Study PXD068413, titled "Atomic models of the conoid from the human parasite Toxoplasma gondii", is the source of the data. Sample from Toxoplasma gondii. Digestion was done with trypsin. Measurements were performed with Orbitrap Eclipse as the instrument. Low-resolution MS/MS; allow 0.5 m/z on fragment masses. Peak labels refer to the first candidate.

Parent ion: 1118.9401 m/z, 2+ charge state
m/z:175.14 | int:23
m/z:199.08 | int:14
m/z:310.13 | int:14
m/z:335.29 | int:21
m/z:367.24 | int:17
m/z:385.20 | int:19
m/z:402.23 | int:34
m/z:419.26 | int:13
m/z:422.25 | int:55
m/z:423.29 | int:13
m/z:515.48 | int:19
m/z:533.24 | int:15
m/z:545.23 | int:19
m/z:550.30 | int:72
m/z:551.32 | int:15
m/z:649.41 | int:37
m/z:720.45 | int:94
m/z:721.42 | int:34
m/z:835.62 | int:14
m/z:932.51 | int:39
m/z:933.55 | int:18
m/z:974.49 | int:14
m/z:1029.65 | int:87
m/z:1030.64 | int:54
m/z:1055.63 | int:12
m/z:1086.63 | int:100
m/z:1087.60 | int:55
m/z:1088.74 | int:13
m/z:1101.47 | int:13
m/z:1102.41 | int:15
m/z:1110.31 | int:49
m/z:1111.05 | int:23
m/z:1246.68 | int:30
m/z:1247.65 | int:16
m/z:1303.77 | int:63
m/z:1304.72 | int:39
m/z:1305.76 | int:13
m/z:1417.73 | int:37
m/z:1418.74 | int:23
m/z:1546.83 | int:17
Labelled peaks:
- 175.14: y1
- 335.29: y2
- 385.20: b4-NH3
- 402.23: b4
- 422.25: y3
- 423.29: y3 iso1
- 533.24: y4-NH3
- 545.23: b5-NH3
- 550.30: y4
- 551.32: y4 iso1
- 649.41: y5
- 720.45: y6
- 721.42: y6 iso1
- 835.62: y7
- 932.51: y8
- 933.55: y8 iso1
- 974.49: b9-NH3
- 1029.65: y9
- 1030.64: y9 iso1
- 1086.63: y10
- 1087.60: y10 iso1
- 1110.31: parent-H2O++
- 1246.68: y11
- 1247.65: y11 iso1
- 1303.77: y12
- 1304.72: y12 iso1
- 1417.73: y13
- 1418.74: y13 iso1
- 1546.83: y14
Top candidate: QESGC(cam)EENGC(cam)GPPDAVQSC(cam)R 0.99
Molecular formula: C84H133N29O37S3
Calculated monoisotopic mass: 2235.8579 Da
Mass error: +3.4 ppm
Source protein: Micronemal protein 6 (MIC6, Q9XYH7)
Location: 144-163
Organism: Toxoplasma gondii
Precursor neutral mass: 2235.866 Da